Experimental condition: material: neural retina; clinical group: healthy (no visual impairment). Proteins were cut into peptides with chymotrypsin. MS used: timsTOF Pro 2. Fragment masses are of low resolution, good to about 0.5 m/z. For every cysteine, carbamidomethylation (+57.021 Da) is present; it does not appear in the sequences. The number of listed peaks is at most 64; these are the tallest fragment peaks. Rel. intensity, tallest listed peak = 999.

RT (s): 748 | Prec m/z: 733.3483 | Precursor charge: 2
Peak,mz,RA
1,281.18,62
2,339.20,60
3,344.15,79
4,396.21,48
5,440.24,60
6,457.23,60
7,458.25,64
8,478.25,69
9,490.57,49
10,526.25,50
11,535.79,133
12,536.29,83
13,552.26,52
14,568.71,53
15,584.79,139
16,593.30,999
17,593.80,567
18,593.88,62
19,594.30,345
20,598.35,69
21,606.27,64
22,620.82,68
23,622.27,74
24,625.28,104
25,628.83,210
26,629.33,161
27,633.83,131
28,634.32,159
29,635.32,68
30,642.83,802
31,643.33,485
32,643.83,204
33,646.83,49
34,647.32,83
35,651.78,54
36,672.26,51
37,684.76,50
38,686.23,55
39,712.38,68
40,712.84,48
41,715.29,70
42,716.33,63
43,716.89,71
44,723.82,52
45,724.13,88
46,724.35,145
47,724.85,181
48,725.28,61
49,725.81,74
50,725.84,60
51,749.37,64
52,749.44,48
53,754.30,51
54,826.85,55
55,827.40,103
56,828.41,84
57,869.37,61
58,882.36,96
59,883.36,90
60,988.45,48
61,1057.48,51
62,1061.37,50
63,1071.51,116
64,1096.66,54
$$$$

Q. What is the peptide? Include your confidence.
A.
  RSPKENDSGVDVY, probability 99%

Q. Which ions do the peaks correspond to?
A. 281.18 -> y2; 396.21 -> y3; 552.26 -> y5; 754.30 -> y7; 598.35 -> b5; 712.38 -> b6; 827.40 -> b7; 535.79 -> b10++; 593.30 -> b11++; 642.83 -> b12++; 724.35 -> p-H2O++

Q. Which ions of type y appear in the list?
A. y2, y3, y5 and y7.